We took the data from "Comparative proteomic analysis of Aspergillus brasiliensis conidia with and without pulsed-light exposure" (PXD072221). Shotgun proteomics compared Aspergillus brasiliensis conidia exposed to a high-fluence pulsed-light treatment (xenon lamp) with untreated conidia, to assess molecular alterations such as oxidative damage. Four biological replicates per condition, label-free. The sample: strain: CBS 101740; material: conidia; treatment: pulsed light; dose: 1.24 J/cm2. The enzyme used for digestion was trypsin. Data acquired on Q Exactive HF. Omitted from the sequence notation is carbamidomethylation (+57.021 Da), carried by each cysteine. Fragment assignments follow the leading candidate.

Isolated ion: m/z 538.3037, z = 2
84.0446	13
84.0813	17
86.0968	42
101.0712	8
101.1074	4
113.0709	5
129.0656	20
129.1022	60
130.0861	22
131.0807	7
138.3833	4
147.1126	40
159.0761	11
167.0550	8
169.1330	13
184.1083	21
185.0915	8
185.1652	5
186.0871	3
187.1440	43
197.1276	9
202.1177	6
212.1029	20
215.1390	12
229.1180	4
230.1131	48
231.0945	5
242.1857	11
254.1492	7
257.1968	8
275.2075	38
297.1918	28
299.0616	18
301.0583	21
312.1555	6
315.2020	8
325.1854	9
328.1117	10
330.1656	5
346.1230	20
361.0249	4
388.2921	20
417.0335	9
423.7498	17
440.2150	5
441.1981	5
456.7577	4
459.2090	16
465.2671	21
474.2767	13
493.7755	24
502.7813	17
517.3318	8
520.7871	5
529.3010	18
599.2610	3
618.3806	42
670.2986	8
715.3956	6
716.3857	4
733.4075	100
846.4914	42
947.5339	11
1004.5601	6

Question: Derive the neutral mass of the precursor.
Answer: The neutral mass is 1074.593 Da, from (m/z − 1.00728) × 2.

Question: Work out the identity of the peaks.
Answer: {"y(6)": 733.4075, "y(1)-H2O": 129.1022, "b(3)": 230.1131, "internal TL-CO": 187.1440, "y(5)": 618.3806, "imm(L/I)": 86.0968, "y(7)": 846.4914, "y(1)": 147.1126, "y(2)": 275.2075, "y(9)-H2O^2+": 493.7755, "y(1)-NH3": 130.0861, "y(8)-H2O^2+": 465.2671, "b(3)-H2O": 212.1029, "internal DTE": 346.1230, "b(2)": 129.0656, "y(3)": 388.2921, "prec-H2O^2+": 529.3010, "y(7)^2+": 423.7498, "imm(K-NH3)": 84.0813, "y(9)^2+": 502.7813, "internal LDTE": 459.2090, "y(8)^2+": 474.2767, "imm(E-H2O)": 84.0446, "internal TL": 215.1390, "internal GT": 159.0761, "internal IK": 242.1857, "y(8)": 947.5339, "internal DTE-H2O": 328.1117, "b(4)-H2O": 325.1854, "internal TL-H2O": 197.1276, "y(2)-H2O": 257.1968, "y(4)": 517.3318, "a(2)": 101.0712, "b(7)-H2O": 670.2986, "internal GT-CO": 131.0807, "y(6)-H2O": 715.3956, "a(3)": 202.1177, "y(9)": 1004.5601, "internal TLD-H2O": 312.1555, "b(5)-H2O": 440.2150, "internal TLD": 330.1656, "internal LD": 229.1180, "y(6)-NH3": 716.3857, "imm(K)": 101.1074}

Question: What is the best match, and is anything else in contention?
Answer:
1) AGTLDTEIKK: high

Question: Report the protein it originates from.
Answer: CENP-V/GFA domain-containing protein (ASPBRDRAFT_131017, A0A1L9UD32), residues 97 to 106.